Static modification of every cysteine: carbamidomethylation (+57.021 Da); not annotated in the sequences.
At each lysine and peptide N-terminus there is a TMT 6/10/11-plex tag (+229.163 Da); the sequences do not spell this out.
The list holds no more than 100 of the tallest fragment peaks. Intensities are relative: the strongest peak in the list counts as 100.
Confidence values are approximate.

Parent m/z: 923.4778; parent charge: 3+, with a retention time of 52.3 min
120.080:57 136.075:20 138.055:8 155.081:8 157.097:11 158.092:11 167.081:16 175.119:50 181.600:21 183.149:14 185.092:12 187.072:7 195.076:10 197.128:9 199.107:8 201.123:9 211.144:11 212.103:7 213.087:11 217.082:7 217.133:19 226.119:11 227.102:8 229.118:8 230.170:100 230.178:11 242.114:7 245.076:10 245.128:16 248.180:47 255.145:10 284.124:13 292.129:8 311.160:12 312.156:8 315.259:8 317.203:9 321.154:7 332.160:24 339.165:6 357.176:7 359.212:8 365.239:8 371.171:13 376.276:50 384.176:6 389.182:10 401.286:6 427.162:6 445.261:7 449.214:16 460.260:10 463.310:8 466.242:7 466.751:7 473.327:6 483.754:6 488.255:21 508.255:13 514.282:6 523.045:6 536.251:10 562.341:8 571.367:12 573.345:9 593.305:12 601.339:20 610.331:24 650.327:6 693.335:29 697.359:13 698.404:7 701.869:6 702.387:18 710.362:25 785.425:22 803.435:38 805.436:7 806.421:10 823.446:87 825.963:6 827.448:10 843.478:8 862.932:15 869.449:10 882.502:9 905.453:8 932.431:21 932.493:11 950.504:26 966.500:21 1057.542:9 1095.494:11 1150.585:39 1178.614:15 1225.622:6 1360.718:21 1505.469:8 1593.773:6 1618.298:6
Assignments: 120.08 [F immonium], 158.09 [y1-NH3], 175.12 [y1], 230.17 [whole tag], 242.11 [internal SPG], 255.15 [y2-NH3], 339.17 [internal SPGP], 357.18 [internal SPTA], 359.21 [b1], 460.26 [a2], 483.75 [y10^2], 488.26 [b2], 573.35 [a3], 593.31 [y6-NH3], 601.34 [b3], 610.33 [y6], 697.36 [y7], 702.39 [b4], 785.43 [b5-H2O], 803.44 [b5], 869.45 [y9], 932.49 [b6-H2O], 950.50 [b6], 966.50 [y10], 1150.59 [y12], 1178.61 [b8], 1360.72 [y14]
Top hit: EEITTFIDETPLPSPTASPGPSPR
Confidence: very strong
Elemental formula: C120[13C]4H195N28[15N]O42; Calculated monoisotopic mass: 2767.4119 Da; Intensity explained: 39%; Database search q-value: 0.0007; Protein: G protein-coupled receptor 162 (Gpr162, D4AAS1); Residues: 515-538; Stretches of unproven order: I7-D8, E9-T10, P11-L12, P13-S14, T16-A17, P19-P23

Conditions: The sample was prepared from Rattus norvegicus. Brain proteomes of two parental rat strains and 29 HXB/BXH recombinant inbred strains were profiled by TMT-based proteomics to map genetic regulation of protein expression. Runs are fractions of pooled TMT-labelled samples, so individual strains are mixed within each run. Sample details: material: whole brain. Proteolysis was carried out with trypsin. Mass spectrometer: Orbitrap Fusion. Fragmentation method: HCD.